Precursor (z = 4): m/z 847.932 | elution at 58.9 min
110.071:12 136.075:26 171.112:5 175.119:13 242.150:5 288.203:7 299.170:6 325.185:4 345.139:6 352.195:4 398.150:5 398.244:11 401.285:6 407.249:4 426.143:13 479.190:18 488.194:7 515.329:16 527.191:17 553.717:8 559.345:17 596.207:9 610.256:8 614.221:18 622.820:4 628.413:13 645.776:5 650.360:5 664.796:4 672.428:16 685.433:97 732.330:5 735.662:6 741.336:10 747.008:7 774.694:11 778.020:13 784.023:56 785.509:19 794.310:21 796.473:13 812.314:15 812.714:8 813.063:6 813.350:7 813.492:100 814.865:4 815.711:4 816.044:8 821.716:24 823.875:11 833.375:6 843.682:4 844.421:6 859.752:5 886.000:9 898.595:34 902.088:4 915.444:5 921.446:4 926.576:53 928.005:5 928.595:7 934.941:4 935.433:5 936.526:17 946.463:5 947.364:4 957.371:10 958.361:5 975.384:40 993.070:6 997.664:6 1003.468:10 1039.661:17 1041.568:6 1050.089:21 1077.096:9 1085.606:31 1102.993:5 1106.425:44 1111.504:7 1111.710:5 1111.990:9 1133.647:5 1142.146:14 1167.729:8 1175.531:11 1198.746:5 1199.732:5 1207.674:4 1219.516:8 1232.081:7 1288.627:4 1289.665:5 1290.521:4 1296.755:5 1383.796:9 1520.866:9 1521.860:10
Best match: (+42.01)-MDHTSPTYMLANLTHLHSEQLLQGLNLLR
Assignment confidence: very strong, 99%
Calculated mass: 3387.7068 Da | Protein match: Kelch-like protein 28 (KLHL28, Q9NXS3) | Observed mass: 3387.699 Da | Stretches of unproven order: M1-H3, P6-T7, H15-L16
Marked peaks:
| m/z | ion |
|---|---|
| 175.119 | y1 |
| 288.203 | y2 |
| 401.285 | y3 |
| 515.329 | y4 |
| 628.413 | y5 |
| 685.433 | y6 |
| 813.492 | y7 |
| 407.249 | y7^2 |
| 926.576 | y8 |
| 1039.661 | y9 |
| 1167.729 | y10 |
| 1296.755 | y11 |
| 1383.796 | y12 |
| 1520.866 | y13 |
| 886.000 | y15^2 |
| 936.526 | y16^2 |
| 993.070 | y17^2 |
| 1050.089 | y18^2 |
| 1085.606 | y19^2 |
| 1142.146 | y20^2 |
| 1207.674 | y21^2 |
| 426.143 | b3 |
| 527.191 | b4 |
| 614.221 | b5 |
| 812.314 | b7 |
| 975.384 | b8 |
| 488.194 | b8^2 |
| 1106.425 | b9 |
| 553.717 | b9^2 |
| 1219.516 | b10 |
| 610.256 | b10^2 |
| 645.776 | b11^2 |
| 934.941 | b16^2 |
| 1003.468 | b17^2 |
| 1111.504 | b19^2 |
| 741.336 | b19^3 |
| 1175.531 | b20^2 |
| 784.023 | b20^3 |
| 1232.081 | b21^2 |
| 821.716 | b21^3 |
| 1288.627 | b22^2 |
| 902.088 | b23^3 |
| 796.473 | y7-NH3 |
| 928.005 | y16-NH3^2 |
| 1041.568 | y18-NH3^2 |
| 1077.096 | y19-NH3^2 |
| 1133.647 | y20-NH3^2 |
| 596.207 | b5-H2O |
| 794.310 | b7-H2O |
| 957.371 | b8-H2O |
| 479.190 | b8-H2O^2 |
| 1102.993 | b19-NH3^2 |
| 398.150 | a3 |
| 843.682 | precursor-NH3^4 |
| 171.112 | int. GL |
| 242.150 | int. QL |
| 299.170 | int. LAN |
| 345.139 | int. SEQ |
| 352.195 | int. LTH |
| 110.071 | imm. H |
| 136.075 | imm. Y |
| 1521.860 | y13 isotope |

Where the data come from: Source organism: Homo sapiens. Peptides were generated by digestion with trypsin. Fragmentation technique: HCD.